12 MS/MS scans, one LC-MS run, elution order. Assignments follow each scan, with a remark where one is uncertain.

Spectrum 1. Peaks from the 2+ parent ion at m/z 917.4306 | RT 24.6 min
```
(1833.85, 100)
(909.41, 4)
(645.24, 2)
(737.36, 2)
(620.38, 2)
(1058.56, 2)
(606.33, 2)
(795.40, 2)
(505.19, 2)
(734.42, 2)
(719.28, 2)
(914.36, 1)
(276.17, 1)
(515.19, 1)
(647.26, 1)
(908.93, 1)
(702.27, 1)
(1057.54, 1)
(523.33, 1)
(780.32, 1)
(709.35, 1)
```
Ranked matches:
1. SSADGSSAGGHWNPTFKK (probable)
Intensity explained: 89%
Bond coverage: 8 of 17
Protein: Superoxide dismutase [Cu-Zn] (SAMN05444388_102317, A0A1M6XA51)
Protein positions: 80-97
Peptide ends: one end was not made by the enzyme
Explained peaks: 523.33 -> y4, 620.38 -> y5, 734.42 -> y6, 1057.54 -> y8, 737.36 -> y14(2+), 505.19 -> b6, 914.36 -> b11, 780.32 -> b16(2+), 645.24 -> b8-H2O, 702.27 -> b9-H2O, 647.26 -> b14-H2O(2+), 1833.85 -> precursor

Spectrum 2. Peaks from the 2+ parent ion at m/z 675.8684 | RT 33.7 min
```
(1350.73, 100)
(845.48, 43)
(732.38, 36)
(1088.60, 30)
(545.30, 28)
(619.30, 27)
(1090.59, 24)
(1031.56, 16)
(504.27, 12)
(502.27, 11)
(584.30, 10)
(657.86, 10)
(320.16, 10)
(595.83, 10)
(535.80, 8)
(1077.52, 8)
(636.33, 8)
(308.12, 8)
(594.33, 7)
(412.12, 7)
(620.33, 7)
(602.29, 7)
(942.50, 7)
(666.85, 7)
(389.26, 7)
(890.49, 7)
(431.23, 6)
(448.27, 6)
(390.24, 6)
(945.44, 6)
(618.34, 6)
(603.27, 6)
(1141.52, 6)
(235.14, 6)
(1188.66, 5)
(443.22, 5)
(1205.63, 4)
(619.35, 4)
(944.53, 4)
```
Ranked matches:
1. YVGSVILN(deam)DNKK (probable)
2. YVGSVILNDN(deam)KK (unlikely)
These differ only in where the modification sits.
Intensity explained: 63%
Bond coverage: 9 of 11
Protein: Outer membrane receptor for ferrienterochelin and colicins (SAMN05444388_103236, A0A1M5KW87)
Protein positions: 85-96
Explained peaks under the best match: 389.26 -> y3, 504.27 -> y4, 619.30 -> y5, 732.38 -> y6, 845.48 -> y7, 944.53 -> y8, 1031.56 -> y9, 1088.60 -> y10, 594.33 -> y11(2+), 320.16 -> b3, 619.35 -> b6, 602.29 -> y5-NH3, 535.80 -> y10-H2O(2+), 945.44 -> b9-NH3, 235.14 -> a2, 666.85 -> precursor-H2O(2+), 1350.73 -> precursor

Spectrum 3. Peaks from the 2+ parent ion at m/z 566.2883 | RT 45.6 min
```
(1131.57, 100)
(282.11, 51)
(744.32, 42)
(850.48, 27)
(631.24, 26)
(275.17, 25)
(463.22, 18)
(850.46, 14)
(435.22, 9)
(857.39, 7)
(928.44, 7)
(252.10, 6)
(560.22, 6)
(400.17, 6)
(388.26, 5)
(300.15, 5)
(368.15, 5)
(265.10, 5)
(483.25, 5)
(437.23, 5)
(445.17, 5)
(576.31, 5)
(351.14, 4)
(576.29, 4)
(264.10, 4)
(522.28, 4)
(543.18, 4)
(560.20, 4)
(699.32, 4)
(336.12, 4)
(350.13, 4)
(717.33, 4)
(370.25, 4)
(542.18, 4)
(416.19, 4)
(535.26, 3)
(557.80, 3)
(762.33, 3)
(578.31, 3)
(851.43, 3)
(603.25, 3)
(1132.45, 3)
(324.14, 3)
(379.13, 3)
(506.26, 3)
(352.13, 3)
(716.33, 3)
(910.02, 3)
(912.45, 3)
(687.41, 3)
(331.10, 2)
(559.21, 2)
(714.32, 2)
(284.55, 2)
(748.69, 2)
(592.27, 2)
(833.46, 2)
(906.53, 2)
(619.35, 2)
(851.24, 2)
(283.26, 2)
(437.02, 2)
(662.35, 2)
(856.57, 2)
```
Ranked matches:
1. SPN(-nh3)YDAIIAGK (likely)
Explained peaks: 275.17 -> y3, 388.26 -> y4, 687.41 -> y7, 850.46 -> y8, 282.11 -> b3, 445.17 -> b4, 560.20 -> b5, 631.24 -> b6, 744.32 -> b7, 857.39 -> b8, 928.44 -> b9, 370.25 -> y4-H2O, 833.46 -> y8-NH3, 264.10 -> b3-H2O, 542.18 -> b5-H2O, 716.33 -> a7, 463.22 -> int. YDAI

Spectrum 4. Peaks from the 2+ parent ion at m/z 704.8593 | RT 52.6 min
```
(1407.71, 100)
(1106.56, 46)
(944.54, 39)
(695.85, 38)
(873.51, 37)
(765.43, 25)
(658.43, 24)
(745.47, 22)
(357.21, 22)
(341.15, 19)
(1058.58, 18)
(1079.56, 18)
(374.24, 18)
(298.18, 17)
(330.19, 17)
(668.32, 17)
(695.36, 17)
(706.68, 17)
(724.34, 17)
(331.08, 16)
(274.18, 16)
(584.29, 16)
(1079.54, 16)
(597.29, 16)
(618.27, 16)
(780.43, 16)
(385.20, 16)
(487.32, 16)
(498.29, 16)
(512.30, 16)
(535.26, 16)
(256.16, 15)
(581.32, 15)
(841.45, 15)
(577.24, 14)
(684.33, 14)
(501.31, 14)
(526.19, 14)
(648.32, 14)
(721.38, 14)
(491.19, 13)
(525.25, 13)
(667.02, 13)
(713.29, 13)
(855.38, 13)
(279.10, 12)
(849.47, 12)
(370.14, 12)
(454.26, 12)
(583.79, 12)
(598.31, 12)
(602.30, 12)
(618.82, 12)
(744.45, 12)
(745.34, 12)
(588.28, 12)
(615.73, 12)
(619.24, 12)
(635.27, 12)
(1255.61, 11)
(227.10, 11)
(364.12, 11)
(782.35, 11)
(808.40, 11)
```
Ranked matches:
1. YDANAESGIINIK picked at isotope +1 (confident)
Intensity explained: 29%
Bond coverage: 7 of 12
Explained peaks: 374.24 -> y3, 487.32 -> y4, 744.45 -> y7, 873.51 -> y8, 944.54 -> y9, 1058.58 -> y10, 279.10 -> b2, 357.21 -> y3-NH3, 695.36 -> precursor-H2O(2+), 695.85 -> precursor-NH3(2+), 1407.71 -> precursor

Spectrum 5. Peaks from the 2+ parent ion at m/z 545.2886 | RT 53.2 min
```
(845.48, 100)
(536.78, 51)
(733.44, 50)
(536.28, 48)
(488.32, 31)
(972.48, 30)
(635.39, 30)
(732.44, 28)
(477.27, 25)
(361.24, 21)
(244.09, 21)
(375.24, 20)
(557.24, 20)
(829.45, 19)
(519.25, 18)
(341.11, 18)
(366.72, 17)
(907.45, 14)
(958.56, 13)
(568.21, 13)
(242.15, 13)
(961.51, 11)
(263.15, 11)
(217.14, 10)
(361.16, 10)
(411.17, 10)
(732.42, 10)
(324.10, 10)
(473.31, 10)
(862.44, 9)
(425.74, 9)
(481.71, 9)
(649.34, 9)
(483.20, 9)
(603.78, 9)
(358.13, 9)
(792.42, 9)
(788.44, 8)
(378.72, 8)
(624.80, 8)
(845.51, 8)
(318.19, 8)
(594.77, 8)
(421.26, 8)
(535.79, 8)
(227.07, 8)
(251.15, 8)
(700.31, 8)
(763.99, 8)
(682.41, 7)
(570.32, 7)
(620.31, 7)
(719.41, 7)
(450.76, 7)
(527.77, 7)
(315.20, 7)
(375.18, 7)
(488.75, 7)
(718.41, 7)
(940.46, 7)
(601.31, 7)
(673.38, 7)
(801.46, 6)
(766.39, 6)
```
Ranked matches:
1. QN(deam)NPFLISR (probable)
2. Q(deam)NNPFLISR (unlikely)
These differ only in where the modification sits.
Intensity explained: 33%
Bond coverage: 6 of 8
Protein: Outer membrane receptor for ferrienterochelin and colicins (SAMN05444388_108106, A0A1M5RDD6)
Protein positions: 690-698
Explained peaks under the best match: 375.24 -> y3, 488.32 -> y4, 635.39 -> y5, 732.44 -> y6, 366.72 -> y6(2+), 961.51 -> y8, 244.09 -> b2, 358.13 -> b3, 829.45 -> y7-NH3, 227.07 -> b2-NH3, 341.11 -> b3-NH3, 536.28 -> precursor-H2O(2+), 536.78 -> precursor-NH3(2+)

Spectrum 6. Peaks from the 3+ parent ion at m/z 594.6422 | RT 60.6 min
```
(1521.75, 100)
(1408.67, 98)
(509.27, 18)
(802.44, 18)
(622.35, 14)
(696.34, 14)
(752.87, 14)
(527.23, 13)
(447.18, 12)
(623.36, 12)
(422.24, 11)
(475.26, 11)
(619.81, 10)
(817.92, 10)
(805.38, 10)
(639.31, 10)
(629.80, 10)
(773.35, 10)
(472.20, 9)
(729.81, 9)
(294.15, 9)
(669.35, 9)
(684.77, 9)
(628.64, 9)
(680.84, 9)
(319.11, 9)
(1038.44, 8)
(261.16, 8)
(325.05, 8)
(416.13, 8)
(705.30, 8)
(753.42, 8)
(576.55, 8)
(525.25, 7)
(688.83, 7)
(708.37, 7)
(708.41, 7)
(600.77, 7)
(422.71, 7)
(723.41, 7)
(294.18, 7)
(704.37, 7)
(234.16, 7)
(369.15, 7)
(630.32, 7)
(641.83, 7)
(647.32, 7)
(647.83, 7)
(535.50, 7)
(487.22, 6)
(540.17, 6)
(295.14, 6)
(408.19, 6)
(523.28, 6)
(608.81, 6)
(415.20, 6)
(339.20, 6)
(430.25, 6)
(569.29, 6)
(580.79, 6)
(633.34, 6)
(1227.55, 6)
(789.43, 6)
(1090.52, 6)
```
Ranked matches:
1. FLIN(deam)GKNEDQLSQFK (probable)
Intensity explained: 45%
Bond coverage: 8 of 14
Explained peaks: 294.18 -> y2, 422.24 -> y3, 509.27 -> y4, 622.35 -> y5, 647.32 -> y11(2+), 1408.67 -> y12, 1521.75 -> y13, 817.92 -> y14(2+), 261.16 -> b2, 580.79 -> b10(2+), 680.84 -> b12(2+), 1090.52 -> y9-H2O, 696.34 -> y12-NH3(2+), 752.87 -> y13-NH3(2+), 415.20 -> int. N(deam)GKN

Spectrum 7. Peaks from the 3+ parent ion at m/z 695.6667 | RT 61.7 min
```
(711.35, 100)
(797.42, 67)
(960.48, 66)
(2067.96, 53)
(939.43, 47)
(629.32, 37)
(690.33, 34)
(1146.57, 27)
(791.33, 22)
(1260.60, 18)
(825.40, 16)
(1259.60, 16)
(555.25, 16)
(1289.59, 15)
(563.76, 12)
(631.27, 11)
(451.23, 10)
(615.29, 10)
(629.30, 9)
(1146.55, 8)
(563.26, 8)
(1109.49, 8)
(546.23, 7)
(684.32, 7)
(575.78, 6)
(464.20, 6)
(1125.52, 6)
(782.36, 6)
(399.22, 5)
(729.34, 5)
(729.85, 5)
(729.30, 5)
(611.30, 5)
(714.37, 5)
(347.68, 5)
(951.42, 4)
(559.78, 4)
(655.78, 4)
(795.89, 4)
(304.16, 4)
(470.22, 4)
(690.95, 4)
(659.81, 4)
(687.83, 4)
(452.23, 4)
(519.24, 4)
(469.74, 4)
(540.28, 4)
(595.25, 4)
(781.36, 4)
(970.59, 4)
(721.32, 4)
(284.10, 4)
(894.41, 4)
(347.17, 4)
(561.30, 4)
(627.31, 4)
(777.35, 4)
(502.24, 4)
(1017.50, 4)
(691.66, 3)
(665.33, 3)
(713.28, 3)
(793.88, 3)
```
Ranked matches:
1. KSVAN(deam)GAPAYWNNPYFER (probable)
Intensity explained: 52%
Bond coverage: 8 of 17
Protein: SusC-like TonB-dependent receptor (Fjoh_0403, A5FMY7)
Protein positions: 472-489
Explained peaks: 304.16 -> y2, 451.23 -> y3, 711.35 -> y5, 825.40 -> y6, 939.43 -> y7, 470.22 -> y7(2+), 1125.52 -> y8, 563.26 -> y8(2+), 629.32 -> b7, 797.42 -> b9, 399.22 -> b9(2+), 960.48 -> b10, 1146.55 -> b11, 1260.60 -> b12, 687.83 -> b13(2+), 347.17 -> y5-H2O(2+), 540.28 -> b6-H2O, 464.20 -> int. YWN

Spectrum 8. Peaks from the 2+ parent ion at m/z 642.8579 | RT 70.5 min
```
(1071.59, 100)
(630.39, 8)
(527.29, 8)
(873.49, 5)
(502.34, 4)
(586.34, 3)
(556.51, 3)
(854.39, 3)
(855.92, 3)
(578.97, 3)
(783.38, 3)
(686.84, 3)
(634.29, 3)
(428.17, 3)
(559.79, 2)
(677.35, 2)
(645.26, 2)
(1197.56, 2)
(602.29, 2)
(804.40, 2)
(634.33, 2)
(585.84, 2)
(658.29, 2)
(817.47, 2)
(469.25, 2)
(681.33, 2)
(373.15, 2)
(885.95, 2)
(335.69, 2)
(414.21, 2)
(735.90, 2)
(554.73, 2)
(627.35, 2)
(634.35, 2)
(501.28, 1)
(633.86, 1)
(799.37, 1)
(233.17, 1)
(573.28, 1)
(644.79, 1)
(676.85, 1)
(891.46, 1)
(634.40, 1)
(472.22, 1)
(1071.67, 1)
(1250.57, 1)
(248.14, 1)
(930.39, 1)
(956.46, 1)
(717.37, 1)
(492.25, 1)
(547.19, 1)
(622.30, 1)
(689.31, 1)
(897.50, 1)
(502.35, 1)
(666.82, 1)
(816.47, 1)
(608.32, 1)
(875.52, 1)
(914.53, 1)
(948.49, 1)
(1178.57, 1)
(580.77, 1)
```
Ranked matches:
1. GGVPTGWQTILR (confident)
Intensity explained: 60%
Bond coverage: 6 of 11
Protein: Beta-xylosidase (SAMN05444388_1074, A0A1M5QFW5)
Protein positions: 228-239
Peptide ends: one end was not made by the enzyme
Explained peaks: 502.34 -> y4, 630.39 -> y5, 816.47 -> y6, 873.49 -> y7, 1071.59 -> y9, 585.84 -> y10(2+), 469.25 -> b6, 783.38 -> b8, 527.29 -> y9-H2O(2+), 633.86 -> precursor-H2O(2+), 634.35 -> precursor-NH3(2+), 586.34 -> y10(2+) 13C

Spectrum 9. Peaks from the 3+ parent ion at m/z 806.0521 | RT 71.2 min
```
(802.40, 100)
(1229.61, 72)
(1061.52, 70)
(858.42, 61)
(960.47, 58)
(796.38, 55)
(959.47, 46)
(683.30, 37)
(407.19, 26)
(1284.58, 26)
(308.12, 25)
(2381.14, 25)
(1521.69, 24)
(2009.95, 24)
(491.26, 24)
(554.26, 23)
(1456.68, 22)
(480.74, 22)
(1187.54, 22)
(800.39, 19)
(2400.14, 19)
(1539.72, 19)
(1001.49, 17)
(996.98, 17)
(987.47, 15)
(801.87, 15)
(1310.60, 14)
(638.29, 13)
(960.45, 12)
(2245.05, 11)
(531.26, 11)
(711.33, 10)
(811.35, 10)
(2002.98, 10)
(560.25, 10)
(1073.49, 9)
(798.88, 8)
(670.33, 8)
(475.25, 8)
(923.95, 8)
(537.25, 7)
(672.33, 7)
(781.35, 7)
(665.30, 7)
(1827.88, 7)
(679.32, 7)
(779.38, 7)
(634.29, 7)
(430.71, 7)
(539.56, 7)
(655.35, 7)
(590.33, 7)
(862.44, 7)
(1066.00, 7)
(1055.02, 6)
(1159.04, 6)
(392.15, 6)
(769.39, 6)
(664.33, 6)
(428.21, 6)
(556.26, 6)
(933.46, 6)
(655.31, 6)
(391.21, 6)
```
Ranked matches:
1. SGYVFELYNNPATTGPDVTTGGR (confident)
Intensity explained: 65%
Bond coverage: 13 of 22
Peptide ends: one end was not made by the enzyme
Explained peaks: 491.26 -> y5, 590.33 -> y6, 802.40 -> y8, 960.47 -> y10, 480.74 -> y10(2+), 1061.52 -> y11, 531.26 -> y11(2+), 1229.61 -> y13, 672.33 -> y14(2+), 2009.95 -> y19, 1055.02 -> y20(2+), 308.12 -> b3, 407.19 -> b4, 554.26 -> b5, 683.30 -> b6, 796.38 -> b7, 1073.49 -> b9, 1187.54 -> b10, 1284.58 -> b11, 1456.68 -> b13, 801.87 -> y16-H2O(2+), 858.42 -> y17-H2O(2+), 996.98 -> y19-NH3(2+), 665.30 -> b6-H2O, 1539.72 -> b14-H2O, 655.31 -> a6

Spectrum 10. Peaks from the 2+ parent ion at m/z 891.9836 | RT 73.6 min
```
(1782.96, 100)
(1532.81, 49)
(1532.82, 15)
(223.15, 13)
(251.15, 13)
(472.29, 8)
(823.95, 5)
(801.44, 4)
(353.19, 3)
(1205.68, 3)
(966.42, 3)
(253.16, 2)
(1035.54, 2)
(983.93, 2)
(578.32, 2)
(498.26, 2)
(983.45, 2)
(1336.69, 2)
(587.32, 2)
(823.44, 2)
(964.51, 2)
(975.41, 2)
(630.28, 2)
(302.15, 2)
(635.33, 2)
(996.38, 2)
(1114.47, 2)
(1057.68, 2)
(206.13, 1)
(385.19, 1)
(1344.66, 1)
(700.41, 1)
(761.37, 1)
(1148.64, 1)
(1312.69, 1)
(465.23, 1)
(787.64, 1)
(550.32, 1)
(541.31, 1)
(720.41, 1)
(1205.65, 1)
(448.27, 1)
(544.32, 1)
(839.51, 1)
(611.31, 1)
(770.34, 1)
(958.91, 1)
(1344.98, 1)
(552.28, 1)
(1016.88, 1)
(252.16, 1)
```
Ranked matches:
1. HIPVMGLAYTIDSPIR (confident)
Intensity explained: 75%
Bond coverage: 11 of 15
Protein: Uncharacterized protein (SAMN05444388_11124, A0A1M5T826)
Protein positions: 10-25
Peptide ends: one end was not made by the enzyme
Explained peaks: 472.29 -> y4, 587.32 -> y5, 700.41 -> y6, 801.44 -> y7, 964.51 -> y8, 1035.54 -> y9, 1148.64 -> y10, 1205.65 -> y11, 1336.69 -> y12, 1532.81 -> y14, 823.44 -> y15(2+), 251.15 -> b2, 578.32 -> b5, 635.33 -> b6, 223.15 -> a2, 1782.96 -> precursor, 302.15 -> int. MGL, 385.19 -> int. PVMG

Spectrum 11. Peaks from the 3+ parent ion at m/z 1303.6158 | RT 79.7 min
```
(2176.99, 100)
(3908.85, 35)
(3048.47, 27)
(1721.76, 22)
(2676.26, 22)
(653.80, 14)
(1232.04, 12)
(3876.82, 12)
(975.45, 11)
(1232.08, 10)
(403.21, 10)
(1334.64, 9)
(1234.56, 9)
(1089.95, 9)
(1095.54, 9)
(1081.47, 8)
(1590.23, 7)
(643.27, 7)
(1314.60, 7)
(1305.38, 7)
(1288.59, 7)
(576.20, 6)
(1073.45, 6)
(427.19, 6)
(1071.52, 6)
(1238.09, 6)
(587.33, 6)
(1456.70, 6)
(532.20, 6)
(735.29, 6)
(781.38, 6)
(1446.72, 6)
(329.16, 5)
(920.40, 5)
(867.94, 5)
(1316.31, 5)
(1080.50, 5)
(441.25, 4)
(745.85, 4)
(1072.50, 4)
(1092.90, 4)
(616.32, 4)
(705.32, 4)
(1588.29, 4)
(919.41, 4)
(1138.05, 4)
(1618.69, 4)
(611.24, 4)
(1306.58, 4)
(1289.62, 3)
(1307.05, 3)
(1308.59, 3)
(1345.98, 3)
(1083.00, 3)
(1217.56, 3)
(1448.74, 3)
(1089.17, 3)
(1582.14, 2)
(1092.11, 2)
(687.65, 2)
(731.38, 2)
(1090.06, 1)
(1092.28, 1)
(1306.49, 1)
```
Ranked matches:
1. GNSSVSNSQPLYVIDGIPMLNSGSGQPNDTFGSLAGGNR picked at isotope +1 (unlikely)
2. GNSSVSNSQPLYVIDGIPMLNSGSGQPN(deam)DTFGSLAGGNR (unlikely)
3. GNSSVSNSQPLYVIDGIPMLN(deam)SGSGQPNDTFGSLAGGNR (unlikely)
Explained peaks under the best match: 403.21 -> y4, 587.33 -> y6, 731.38 -> y8, 745.85 -> y15(2+), 1721.76 -> y18, 2176.99 -> y22, 1588.29 -> y31(2+), 1071.52 -> b11, 1234.56 -> b12, 1446.72 -> b14, 329.16 -> y3-NH3, 1288.59 -> y13-NH3, 1080.50 -> y22-NH3(2+), 427.19 -> b5-H2O, 1217.56 -> b12-NH3

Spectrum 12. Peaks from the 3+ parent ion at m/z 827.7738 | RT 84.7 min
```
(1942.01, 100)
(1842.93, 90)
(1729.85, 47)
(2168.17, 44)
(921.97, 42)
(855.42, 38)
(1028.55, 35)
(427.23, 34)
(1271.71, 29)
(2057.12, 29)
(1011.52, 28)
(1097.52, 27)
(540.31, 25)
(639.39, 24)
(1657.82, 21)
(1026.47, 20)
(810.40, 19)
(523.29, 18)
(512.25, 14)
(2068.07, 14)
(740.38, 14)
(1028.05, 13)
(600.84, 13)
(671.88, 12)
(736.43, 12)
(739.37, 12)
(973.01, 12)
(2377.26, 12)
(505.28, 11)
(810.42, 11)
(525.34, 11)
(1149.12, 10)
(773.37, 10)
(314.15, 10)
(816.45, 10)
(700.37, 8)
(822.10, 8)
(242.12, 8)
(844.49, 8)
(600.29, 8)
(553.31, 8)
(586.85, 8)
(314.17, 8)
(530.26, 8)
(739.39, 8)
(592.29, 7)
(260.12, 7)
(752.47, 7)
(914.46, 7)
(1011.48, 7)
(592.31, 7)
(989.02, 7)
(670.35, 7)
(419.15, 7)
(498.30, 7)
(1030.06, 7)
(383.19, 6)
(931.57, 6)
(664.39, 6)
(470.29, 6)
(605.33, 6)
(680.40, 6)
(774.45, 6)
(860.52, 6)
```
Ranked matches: no peptide assigned

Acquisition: This sample is of Flavobacterium johnsoniae origin. The sample: medium: CYE medium. Digestion of the proteins employed trypsin. Instrument of acquisition: timsTOF Pro.